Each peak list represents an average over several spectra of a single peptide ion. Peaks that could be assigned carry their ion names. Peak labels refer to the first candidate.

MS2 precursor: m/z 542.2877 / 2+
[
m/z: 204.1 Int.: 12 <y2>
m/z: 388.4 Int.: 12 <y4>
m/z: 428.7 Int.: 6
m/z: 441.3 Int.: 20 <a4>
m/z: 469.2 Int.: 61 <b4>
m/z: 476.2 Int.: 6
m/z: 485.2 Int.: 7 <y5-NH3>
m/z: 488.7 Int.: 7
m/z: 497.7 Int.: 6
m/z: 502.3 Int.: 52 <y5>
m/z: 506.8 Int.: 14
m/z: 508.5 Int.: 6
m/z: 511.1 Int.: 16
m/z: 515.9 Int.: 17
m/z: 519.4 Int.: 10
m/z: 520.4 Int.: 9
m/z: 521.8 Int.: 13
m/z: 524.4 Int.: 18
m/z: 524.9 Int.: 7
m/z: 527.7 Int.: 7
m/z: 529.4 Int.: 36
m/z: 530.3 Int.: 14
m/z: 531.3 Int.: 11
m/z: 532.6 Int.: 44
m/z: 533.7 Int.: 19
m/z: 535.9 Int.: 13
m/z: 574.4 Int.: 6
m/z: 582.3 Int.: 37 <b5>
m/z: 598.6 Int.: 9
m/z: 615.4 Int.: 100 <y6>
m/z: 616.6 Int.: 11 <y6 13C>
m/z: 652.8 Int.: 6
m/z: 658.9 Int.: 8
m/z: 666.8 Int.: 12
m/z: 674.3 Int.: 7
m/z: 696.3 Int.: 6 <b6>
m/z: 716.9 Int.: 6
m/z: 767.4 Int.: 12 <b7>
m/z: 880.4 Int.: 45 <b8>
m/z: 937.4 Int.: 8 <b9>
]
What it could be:
1. Q[-17.0265]EDILNALGK [very strong]
Bonds covered: 6 of 9
Order not fixed by the main ion series: Q1-I4

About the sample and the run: Source organism: Schizosaccharomyces pombe. Spectra were acquired by CID fragmentation. Fragment masses are of low resolution, good to about 0.5 m/z.